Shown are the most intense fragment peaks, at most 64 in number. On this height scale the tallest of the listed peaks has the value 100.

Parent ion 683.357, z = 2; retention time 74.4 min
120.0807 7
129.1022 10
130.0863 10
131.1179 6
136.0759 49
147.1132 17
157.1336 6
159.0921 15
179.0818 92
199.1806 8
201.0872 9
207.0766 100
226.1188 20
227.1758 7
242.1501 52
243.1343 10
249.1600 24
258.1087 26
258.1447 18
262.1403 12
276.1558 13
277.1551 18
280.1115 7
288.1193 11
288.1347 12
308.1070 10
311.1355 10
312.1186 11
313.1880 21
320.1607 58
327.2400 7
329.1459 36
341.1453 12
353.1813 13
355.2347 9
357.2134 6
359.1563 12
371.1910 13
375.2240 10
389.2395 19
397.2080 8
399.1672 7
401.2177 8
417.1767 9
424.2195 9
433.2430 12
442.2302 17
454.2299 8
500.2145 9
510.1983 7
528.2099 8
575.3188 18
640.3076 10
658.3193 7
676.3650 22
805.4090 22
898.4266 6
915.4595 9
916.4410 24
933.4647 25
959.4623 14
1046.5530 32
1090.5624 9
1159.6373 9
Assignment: (carb)-YLLQETWLEK
Match confidence: 0.99
Could also be: none in contention
PTMs: carbamylation on the N-terminus | Formula: C64H96N14O19 | Explained intensity: 71% | Protein match: ERO1-like protein alpha (ERO1A, Q96HE7) | Order not shown by the fragments: none
Annotation: 129.1022 y1-H2O, 130.0863 y1-NH3, 136.0759 imm. Y, 147.1132 y1, 159.0921 imm. W, 179.0818 a1, 199.1806 internal-LL-CO, 207.0766 b1, 227.1758 internal-LL, 242.1501 internal-LQ, 243.1343 internal-LE, 258.1087 internal-QE, 258.1447 y2-H2O, 276.1558 y2, 288.1347 internal-TW, 320.1607 b2, 341.1453 internal-QET-H2O, 353.1813 internal-LQE-H2O, 355.2347 internal-LLQ, 359.1563 internal-QET, 371.1910 internal-LQE, 389.2395 y3, 399.1672 internal-ETW-H2O, 401.2177 internal-TWL, 417.1767 internal-ETW, 433.2430 b3, 575.3188 y4, 676.3650 y5, 805.4090 y6, 915.4595 y7-H2O, 916.4410 y7-NH3, 933.4647 y7, 959.4623 b7-H2O, 1046.5530 y8, 1090.5624 b8, 1159.6373 y9

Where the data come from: Sample origin: Homo sapiens. Sample details: clinical group: histologically normal; time: adult; material: CD4+ T cells; extract: basic reversed-phase peptide fractionation; method: basic reversed-phase fractionation, LTQ Orbitrap Elite; fraction: 22. The protein sample was treated with trypsin for digestion. MS2 fragmentation method: HCD.